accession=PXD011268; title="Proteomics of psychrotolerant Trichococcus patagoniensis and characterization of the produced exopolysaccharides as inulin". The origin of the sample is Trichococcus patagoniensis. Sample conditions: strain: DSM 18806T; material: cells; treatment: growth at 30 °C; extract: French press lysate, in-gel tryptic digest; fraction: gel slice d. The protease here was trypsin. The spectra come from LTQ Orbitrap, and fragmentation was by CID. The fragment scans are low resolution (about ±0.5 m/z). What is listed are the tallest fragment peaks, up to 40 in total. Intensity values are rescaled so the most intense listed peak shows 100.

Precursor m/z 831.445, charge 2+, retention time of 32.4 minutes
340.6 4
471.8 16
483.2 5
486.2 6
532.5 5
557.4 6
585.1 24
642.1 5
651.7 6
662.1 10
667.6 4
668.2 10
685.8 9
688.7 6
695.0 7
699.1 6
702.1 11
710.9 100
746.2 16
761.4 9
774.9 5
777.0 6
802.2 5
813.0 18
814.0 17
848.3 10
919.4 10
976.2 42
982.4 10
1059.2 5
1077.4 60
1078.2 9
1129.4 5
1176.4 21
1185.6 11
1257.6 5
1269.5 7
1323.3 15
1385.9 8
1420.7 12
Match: IGAPFVTGASVEGTVEK
How sure: firm, 99%
Close rivals: none found
Modified residues: none
Molecular formula: C74H120N18O25
Calculated mass: 1660.8672 Da
Explained intensity: 69%
Cleavages seen: 12 of 16
From protein: Large ribosomal subunit protein bL21 (rplU, A0A2T5IR67)
Location: 48-64
Observed mass: 1660.875 Da
Stretches of unproven order: G13-K17
Peak annotations: y6 at 662.1, y7 at 761.4, y8 at 848.3, y9 at 919.4, y10 at 976.2, y11 at 1077.4, y12 at 1176.4, y13 at 1323.3, y14 at 1420.7, y14++ at 710.9, y15++ at 746.2, y16++ at 774.9, b5 at 486.2, b6 at 585.1, b12 at 1129.4, y11-H2O at 1059.2, b7-H2O at 668.2, b11-H2O at 982.4, b14-H2O at 1269.5